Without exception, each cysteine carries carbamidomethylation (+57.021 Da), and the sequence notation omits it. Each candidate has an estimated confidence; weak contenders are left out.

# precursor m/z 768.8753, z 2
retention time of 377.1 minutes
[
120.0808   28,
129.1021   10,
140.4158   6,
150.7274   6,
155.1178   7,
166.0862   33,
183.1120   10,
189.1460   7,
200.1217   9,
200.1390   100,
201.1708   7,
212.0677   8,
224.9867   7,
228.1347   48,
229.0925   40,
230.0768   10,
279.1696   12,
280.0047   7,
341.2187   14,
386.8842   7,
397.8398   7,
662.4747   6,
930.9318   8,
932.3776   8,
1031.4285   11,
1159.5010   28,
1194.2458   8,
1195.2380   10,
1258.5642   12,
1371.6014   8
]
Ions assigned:
120.0808: Imm-F
166.0862: y1
200.1390: a2
228.1347: b2
279.1696: y2
341.2187: b3
1159.5010: b10
1258.5642: b11
Peptide: NILEDSKDEDVIF (90%)
PTMs: none; Molecular formula: C67H105N15O26; Mass error: +0.3 ppm; Intensity explained: 57%; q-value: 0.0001; Protein match: V-type proton ATPase subunit D (TRIADDRAFT_63587, B3RJZ5); Precursor neutral mass: 1535.736 Da; Order not shown by the fragments: N1-I2, E4-D10

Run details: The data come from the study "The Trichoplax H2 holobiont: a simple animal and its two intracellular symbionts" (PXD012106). Source organism: Trichoplax sp. H2. Sample details: material: whole animals. The digesting enzyme was trypsin. Acquisition: HCD on Q Exactive.